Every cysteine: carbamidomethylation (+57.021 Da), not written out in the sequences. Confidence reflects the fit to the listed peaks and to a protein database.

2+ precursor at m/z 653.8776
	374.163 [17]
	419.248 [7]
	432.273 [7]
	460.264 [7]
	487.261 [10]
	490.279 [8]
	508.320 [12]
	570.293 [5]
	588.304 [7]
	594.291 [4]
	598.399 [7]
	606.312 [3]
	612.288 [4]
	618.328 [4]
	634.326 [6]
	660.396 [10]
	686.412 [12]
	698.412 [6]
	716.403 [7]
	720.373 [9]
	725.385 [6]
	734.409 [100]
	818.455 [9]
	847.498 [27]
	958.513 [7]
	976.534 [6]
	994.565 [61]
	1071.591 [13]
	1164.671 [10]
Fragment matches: 508.320 y4, 734.409 y6 +PE, 847.498 y7 +I, 994.565 y8 +F, 1164.671 y10 +GI, 460.264 b5, 716.403 y6-H2O, 487.261 internal-FIPE, 588.304 internal-PEFLT
Top hit: AAGIFIPEFLTK
Estimated probability: 0.90
PTMs: none
Formula: C64H99N13O16
Precursor mass error: +5.6 ppm
Bond coverage: 5 of 11
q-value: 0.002
Measured neutral mass: 1305.741 Da
Peptide ends: one end was not made by the enzyme

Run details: organism=Arabidopsis thaliana. Recorded for this sample: strain: Col-0; time: 2.5 weeks growth; medium: soil, 16 hour photoperiod. Cleaved with trypsin. Instrument = Q Exactive.